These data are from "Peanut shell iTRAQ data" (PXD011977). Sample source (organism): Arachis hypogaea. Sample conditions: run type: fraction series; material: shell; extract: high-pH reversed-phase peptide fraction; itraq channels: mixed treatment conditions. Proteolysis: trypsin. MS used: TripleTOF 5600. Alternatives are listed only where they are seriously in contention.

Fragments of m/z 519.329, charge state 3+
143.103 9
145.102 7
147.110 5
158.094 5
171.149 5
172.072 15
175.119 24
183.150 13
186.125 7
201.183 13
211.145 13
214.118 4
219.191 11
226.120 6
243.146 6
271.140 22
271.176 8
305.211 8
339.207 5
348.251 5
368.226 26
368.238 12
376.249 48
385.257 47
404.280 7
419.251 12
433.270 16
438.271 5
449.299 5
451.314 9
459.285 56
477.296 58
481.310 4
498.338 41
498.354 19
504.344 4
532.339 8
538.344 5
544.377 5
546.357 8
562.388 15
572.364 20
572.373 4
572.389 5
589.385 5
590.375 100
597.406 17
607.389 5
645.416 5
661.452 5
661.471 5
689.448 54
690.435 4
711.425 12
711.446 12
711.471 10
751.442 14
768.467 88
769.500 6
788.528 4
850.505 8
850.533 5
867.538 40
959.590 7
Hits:
1. [iTRAQ8plex]-ATLVVGNVLPLR (prob. 0.99)
Mods: an iTRAQ 8-plex tag on the N-terminus
Chemical formula: C64[13C]7H126N19[15N]O18
Monoisotopic mass: 1554.9764 Da
Matched intensity: 75%
Cleavages seen: 10 of 11
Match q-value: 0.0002
Precursor neutral mass: 1554.965 Da
Order not shown by the fragments: P10-L11
Peak annotations:
175.119,y1
385.257,y3
498.338,y4
597.406,y5
711.446,y6
768.467,y7
867.538,y8
376.249,b1
477.296,b2
590.375,b3
689.448,b4
788.528,b5
959.590,b7
158.094,y1-NH3
271.176,y2-NH3
368.226,y3-NH3
481.310,y4-NH3
751.442,y7-NH3
850.505,y8-NH3
459.285,b2-H2O
572.373,b3-H2O
348.251,a1
449.299,a2
562.388,a3
661.452,a4
172.072,int. GN
183.150,int. LP-CO
186.125,int. NV-CO
211.145,int. LP
214.118,int. NV
271.140,int. VGN
305.211,tag ion